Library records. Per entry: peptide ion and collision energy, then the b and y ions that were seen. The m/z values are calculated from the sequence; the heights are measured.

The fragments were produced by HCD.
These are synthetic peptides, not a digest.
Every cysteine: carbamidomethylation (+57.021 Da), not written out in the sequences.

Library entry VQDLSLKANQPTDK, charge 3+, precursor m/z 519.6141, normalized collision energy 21
147.113 1 y1
228.134 21 b2
343.161 5 b3
451.241 2 y8++
456.245 2 b4
460.240 3 y4
507.783 1 y9++
551.299 9 y10++
607.841 9 y11++
656.361 1 b6
665.354 100 y12++
729.383 23 y13++
773.379 2 y7

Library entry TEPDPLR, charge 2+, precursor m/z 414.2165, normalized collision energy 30
175.119 10 y1
231.098 26 b2
288.203 1 y2
299.171 46 y5++
385.256 100 y3
500.283 10 y4
597.336 75 y5
726.378 1 y6

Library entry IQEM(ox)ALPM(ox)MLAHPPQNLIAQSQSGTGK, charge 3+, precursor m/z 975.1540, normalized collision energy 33
147.113 9 y1
204.134 25 y2
225.121 28 y5++
242.150 100 b2
305.182 16 y3
362.203 25 y4
371.193 50 b3
449.235 44 y5
518.228 17 b4
577.294 13 y6
589.265 30 b5
664.326 42 y7
702.349 12 b6
763.402 47 y15++
792.385 17 y8
831.932 10 y16++
863.422 46 y9
976.506 44 y10
1111.556 43 y21++
1203.617 7 y23++
1203.633 7 y12
1310.140 12 b24++
1360.664 6 b25++
1428.744 15 y14
1525.797 79 y15
1662.856 8 y16

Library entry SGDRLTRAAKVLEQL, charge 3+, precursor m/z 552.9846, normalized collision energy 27
132.102 19 y1
260.160 16 y2
389.203 2 y3
393.714 5 b7++
416.189 2 b4
436.266 2 y8++
464.752 3 b9++
528.799 9 b10++
564.840 3 y10++
578.333 18 b11++
621.382 5 y11++
634.875 36 b12++
699.397 100 b13++
763.426 37 b14++

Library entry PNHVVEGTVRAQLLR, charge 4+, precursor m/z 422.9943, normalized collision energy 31
175.085 2 b3++
175.119 14 y1
212.103 2 b2
224.619 7 b4++
274.153 4 b5++
288.203 3 y2
319.538 1 y8+++
338.674 3 b6++
349.162 50 b3
367.185 1 b7++
378.746 4 y6++
401.287 3 y3
428.280 10 y7++
448.230 29 b4
478.804 9 y8++
493.291 2 y13+++
507.314 72 y9++
531.306 3 y14+++
547.299 5 b5
571.836 100 y10++
600.383 6 y5
621.370 30 y11++
644.841 1 b12++
670.904 8 y12++
676.341 1 b6
733.363 1 b7

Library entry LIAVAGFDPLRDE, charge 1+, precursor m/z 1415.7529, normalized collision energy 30
298.213 1 b3
397.281 1 b4
419.188 1 y3
468.318 1 b5
629.325 100 y5
744.352 1 y6
787.435 1 b8
948.442 1 y8
1019.479 1 y9
1153.673 2 b11
1268.700 5 b12

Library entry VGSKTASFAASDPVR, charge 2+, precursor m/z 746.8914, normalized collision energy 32
157.097 3 b2
175.119 10 y1
244.129 3 b3
371.240 100 y3
372.224 14 b4
473.272 19 b5
486.267 3 y4
544.309 12 b6
573.299 9 y5
625.330 12 y12++
631.341 6 b7
644.336 18 y6
659.836 3 b14++
668.846 10 y13++
697.357 12 y14++
715.373 31 y7
778.409 6 b8
849.446 4 b9
862.442 28 y8
920.484 4 b10
949.474 57 y9
1007.516 1 b11
1020.511 57 y10
1121.559 76 y11
1122.543 42 b12
1249.654 2 y12
1336.686 1 y13